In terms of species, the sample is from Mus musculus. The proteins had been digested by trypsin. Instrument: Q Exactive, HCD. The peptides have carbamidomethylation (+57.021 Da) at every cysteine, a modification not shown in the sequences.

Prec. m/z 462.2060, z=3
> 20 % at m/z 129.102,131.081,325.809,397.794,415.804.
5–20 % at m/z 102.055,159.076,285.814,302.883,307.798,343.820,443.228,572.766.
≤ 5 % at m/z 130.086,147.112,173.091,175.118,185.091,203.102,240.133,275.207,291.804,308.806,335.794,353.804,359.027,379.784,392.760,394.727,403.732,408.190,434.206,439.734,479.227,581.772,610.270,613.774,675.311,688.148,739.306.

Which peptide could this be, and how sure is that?
SAETEKEMANM(ox)K (prob. 98%)

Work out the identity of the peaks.
y1: 147.112
y3: 408.190
y4: 479.227
y5: 610.270
y6: 739.306
y7^2: 434.206
y10^2: 613.774
b2: 159.076
y1-H2O: 129.102
y1-NH3: 130.086
y6-CH4SO: 675.311
y10-CH4SO^2: 581.772
a2: 131.081
Imm-E: 102.055

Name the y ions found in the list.
y1, y3, y4, y5, y6, y7 and y10.

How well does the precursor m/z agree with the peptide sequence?
Compared with the calculated m/z (462.2076), the error amounts to -3.5 ppm.